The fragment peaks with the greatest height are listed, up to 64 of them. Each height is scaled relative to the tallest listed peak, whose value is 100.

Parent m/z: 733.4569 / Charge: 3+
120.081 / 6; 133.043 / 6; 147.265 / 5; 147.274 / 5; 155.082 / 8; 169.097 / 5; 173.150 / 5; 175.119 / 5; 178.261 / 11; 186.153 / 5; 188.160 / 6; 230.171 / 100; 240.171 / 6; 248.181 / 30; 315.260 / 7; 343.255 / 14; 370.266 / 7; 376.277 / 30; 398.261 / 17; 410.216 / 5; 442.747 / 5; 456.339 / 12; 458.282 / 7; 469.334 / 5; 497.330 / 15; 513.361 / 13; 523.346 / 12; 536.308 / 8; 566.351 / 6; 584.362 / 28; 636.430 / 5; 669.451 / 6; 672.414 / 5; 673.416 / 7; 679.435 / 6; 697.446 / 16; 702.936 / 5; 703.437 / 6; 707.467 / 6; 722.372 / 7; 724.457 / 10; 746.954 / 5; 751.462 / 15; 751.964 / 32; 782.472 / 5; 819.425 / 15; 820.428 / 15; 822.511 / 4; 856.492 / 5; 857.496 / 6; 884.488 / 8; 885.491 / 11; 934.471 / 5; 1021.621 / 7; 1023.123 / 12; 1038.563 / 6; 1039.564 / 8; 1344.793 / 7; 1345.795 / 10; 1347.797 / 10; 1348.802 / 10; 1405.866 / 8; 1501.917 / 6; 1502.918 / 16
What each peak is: y1 (376.28) | y2 (523.35) | y3 (636.43) | y4 (707.47) | y8++ (702.94) | y9 (1501.92) | y9++ (751.46) | b2 (398.26) | b3 (497.33) | b4 (584.36) | b5 (697.45) | b4-H2O (566.35) | b5-H2O (679.44) | a2 (370.27) | a3 (469.33) | a5 (669.45) | immonium F (120.08) | whole tag (230.17) | y8++ iso1 (703.44)
Candidate peptides:
1. [TMT6plex]-PAVSLPPK[TMT6plex]ENALFK[TMT6plex] | 99%
PTMs: a TMT 6/10/11-plex tag on the N-terminus, a TMT 6/10/11-plex tag on K8 and a TMT 6/10/11-plex tag on K14; Monoisotopic mass: 2197.3443 Da; Bond coverage: 9 of 13; Taxon: Cricetulus griseus

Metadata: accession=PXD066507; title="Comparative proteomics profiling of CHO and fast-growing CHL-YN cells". This sample is of Cricetulus griseus origin. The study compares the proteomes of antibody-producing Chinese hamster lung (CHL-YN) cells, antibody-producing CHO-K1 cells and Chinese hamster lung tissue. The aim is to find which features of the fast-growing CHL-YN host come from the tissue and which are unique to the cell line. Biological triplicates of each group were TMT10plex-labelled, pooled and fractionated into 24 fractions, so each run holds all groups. Digested with trypsin. Tandem mass spectra were obtained on Orbitrap Fusion Lumos by means of HCD fragmentation.